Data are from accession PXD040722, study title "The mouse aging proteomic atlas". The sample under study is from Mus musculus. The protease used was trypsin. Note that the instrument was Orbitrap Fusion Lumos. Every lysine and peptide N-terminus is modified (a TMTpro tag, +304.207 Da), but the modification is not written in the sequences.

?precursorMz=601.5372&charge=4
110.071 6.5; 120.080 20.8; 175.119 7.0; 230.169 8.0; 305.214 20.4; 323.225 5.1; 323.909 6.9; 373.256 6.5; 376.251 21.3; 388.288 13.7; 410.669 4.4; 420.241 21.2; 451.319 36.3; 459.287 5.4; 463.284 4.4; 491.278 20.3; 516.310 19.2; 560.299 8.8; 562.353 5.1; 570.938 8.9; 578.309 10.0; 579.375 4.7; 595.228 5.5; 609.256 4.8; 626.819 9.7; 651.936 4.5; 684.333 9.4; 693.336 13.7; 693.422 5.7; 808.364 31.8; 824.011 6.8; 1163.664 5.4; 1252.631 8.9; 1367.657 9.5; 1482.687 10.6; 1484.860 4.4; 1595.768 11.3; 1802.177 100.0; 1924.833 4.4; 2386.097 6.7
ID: not identified
Measured neutral mass: 2402.120 Da